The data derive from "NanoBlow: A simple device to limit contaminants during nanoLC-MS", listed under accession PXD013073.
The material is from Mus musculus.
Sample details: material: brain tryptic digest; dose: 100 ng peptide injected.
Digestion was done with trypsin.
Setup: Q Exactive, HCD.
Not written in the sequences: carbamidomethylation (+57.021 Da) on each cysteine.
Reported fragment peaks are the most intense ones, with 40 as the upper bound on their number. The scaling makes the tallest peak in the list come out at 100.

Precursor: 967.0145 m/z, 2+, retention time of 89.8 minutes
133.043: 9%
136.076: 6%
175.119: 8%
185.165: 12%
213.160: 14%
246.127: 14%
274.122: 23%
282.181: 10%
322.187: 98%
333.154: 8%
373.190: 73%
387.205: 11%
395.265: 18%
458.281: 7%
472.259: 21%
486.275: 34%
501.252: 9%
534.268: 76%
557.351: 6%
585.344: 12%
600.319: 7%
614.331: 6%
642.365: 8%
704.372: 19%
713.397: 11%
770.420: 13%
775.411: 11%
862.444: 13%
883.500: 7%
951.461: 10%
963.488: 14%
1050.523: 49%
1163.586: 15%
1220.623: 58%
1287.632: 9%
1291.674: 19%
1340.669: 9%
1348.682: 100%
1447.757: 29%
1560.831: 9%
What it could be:
1. VICLVGAGISTSAGIPDFR	99%
PTMs: only the fixed ones | Backbone bonds with an ion: 15 of 18 | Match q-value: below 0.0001 | From protein: NAD-dependent protein deacetylase sirtuin-2 (Sirt2, Q8VDQ8) | Species: Mus musculus | Measured neutral mass: 1932.014 Da
Peak annotations:
1348.682: y14
322.187: y2
534.268: y4
373.190: b3
1220.623: y12
1050.523: y10
486.275: b4
1447.757: y15
274.122: internal IC
1291.674: y13
704.372: y6
963.488: y9
246.127: internal IC-CO
213.160: b2
770.420: b8
862.444: y8
585.344: b5
185.165: a2
713.397: b7
775.411: y7
387.205: internal ICL
133.043: immonium C(cam)
1560.831: y16
175.119: y1
642.365: b6
458.281: a4
883.500: b9
557.351: a5